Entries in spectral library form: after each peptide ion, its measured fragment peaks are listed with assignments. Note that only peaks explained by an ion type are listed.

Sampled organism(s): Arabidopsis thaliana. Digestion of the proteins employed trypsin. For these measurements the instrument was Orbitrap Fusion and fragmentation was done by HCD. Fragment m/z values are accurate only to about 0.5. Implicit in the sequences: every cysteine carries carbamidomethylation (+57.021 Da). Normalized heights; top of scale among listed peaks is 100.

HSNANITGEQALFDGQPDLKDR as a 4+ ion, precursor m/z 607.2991
- 157.0 / 8 <y1-H2O+>
- 175.1 / 23 <y1+>
- 225.0 / 15 <b2+>
- 410.2 / 13 <b4+>
- 514.2 / 10 <y4-NH3+>
- 524.1 / 60 <b5+>
- 525.1 / 20 <b5+ isotope>
- 531.2 / 35 <y4+>
- 562.2 / 9 <b11++>
- 595.9 / 24 <y10++>
- 637.2 / 32 <b6+>
- 638.2 / 8 <b6+ isotope>
- 652.4 / 15 <y11++>
- 687.8 / 11 <y12++>
- 738.3 / 10 <b7+>
- 743.4 / 100 <y6+>
- 795.4 / 10 <b8+>
- 924.4 / 8 <b9+>
- 928.4 / 23 <y8+>
- 929.4 / 16 <y8+ isotope>
- 1043.5 / 18 <y9+>
- 1190.6 / 18 <y10+>
- 1191.5 / 13 <y10+ isotope>
Reliability: 0.99